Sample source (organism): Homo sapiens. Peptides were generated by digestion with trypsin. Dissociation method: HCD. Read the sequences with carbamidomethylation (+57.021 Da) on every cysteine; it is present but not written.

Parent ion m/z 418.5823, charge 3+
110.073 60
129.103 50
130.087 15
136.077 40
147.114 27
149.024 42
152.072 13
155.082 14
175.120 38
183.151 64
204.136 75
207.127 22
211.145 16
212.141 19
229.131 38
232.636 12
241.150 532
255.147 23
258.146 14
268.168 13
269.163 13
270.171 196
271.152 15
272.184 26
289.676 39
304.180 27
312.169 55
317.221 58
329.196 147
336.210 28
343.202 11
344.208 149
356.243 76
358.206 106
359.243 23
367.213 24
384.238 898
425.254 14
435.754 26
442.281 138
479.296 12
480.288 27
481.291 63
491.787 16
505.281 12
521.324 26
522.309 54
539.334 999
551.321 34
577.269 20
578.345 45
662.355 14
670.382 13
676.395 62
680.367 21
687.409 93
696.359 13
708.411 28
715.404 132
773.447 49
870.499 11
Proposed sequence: RGGLPPHPLGPR
Conf.: very high, 99%
Alternatives: none
PTMs: none | Formula: C56H92N20O13 | Error: +7.8 ppm | Cleavages seen: 9 of 11 | Protein match: SH3 domain-binding protein 5-like (SH3BP5L, Q7L8J4) | Location: 276-287 | Taxon: Homo sapiens | Neutral mass: 1252.725 Da | Residues whose order the peaks leave open: R1-G3
Ions assigned:
y1	175.120
y3	329.196
y4	442.281
y5	539.334
y5 2+	270.171
y6	676.395
y7	773.447
y8	870.499
y8 2+	435.754
b3	271.152
b4	384.238
b5	481.291
b5 2+	241.150
b6	578.345
b6 2+	289.676
b7	715.404
b7 2+	358.206
b10 2+	491.787
y2-NH3	255.147
y3-NH3	312.169
y4-NH3	425.254
y5-NH3	522.309
b4-NH3	367.213
b5-NH3 2+	232.636
a4	356.243
a7	687.409
GP internal	155.082
LP-CO internal	183.151
LP internal	211.145
GLP internal	268.168
imm H	110.073